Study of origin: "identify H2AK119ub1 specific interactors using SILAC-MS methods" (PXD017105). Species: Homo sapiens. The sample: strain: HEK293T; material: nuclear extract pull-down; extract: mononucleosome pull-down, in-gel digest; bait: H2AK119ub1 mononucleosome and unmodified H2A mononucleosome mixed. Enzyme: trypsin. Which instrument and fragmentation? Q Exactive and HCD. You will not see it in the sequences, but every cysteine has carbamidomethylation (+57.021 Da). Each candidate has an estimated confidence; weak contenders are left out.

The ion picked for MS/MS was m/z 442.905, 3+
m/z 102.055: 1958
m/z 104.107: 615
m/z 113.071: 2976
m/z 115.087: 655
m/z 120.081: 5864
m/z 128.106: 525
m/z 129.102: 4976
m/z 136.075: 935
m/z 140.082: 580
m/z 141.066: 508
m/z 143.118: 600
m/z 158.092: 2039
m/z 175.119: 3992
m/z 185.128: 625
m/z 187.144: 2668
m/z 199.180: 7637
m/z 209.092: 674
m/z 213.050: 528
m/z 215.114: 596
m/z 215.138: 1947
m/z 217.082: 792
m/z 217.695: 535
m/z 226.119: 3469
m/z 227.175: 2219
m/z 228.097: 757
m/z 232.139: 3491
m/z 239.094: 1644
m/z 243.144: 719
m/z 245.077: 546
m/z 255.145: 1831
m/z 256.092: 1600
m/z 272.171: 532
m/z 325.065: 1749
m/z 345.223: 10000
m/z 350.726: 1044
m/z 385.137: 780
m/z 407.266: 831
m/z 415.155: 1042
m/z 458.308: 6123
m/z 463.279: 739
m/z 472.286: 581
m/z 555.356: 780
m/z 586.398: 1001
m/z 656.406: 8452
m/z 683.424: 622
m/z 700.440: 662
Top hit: (+26)-NDEELNKLLGR
Reliability: 90%
Calculated mass: 1325.6939 Da
Intensity explained: 55%
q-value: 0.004
Observed mass: 1325.693 Da
Matched peaks: 175.119: y1, 232.139: y2, 345.223: y3, 458.308: y4, 586.398: y5, 700.440: y6, 350.726: y6^2, 407.266: y7^2, 141.066: b1, 256.092: b2, 385.137: b3, 158.092: y1-NH3, 215.114: y2-NH3, 683.424: y6-NH3, 463.279: y8-NH3^2, 113.071: a1, 228.097: a2, 199.180: internal LL-CO, 217.082: internal DE-CO, 227.175: internal LL, 243.144: internal NK, 245.077: internal DE, 102.055: immonium E